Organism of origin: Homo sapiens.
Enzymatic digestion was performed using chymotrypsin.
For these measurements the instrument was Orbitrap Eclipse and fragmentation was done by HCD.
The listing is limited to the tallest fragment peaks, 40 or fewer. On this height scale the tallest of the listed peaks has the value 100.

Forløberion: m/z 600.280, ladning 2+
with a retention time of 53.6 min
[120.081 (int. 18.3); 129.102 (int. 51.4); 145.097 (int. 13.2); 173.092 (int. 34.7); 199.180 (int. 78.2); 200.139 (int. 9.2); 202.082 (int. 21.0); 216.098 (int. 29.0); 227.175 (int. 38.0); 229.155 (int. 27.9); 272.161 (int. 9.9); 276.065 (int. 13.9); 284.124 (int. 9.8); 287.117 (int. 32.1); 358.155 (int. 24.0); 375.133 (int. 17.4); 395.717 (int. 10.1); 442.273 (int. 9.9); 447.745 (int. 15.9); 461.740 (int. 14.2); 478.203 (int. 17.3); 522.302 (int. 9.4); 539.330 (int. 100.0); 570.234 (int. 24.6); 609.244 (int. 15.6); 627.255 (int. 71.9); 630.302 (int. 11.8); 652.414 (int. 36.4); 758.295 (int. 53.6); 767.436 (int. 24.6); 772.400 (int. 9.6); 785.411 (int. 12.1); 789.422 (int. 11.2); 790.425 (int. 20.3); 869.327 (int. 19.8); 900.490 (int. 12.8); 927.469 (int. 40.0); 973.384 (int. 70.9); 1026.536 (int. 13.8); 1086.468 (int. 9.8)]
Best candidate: LLSQMGPDAHM - 99%
Theoretical neutral mass: 1198.5475 Da | Explained intensity: 45% | Backbone bonds with an ion: 7 of 10 | Protein match: Rap guanine nucleotide exchange factor 4 (RAPGEF4, Q8WZA2) | Protein positions: 318-328 | Taxon: Homo sapiens | Neutral mass: 1198.545 Da
Peaks accounted for: {"a2": 199.180, "y6": 627.255, "y9": 973.384, "y7": 758.295, "b2": 227.175, "y2": 287.117, "SQ internal": 216.098, "y5": 570.234, "y3": 358.155, "y8-NH3": 869.327, "y6-H2O": 609.244, "y10": 1086.468, "PDA internal": 284.124}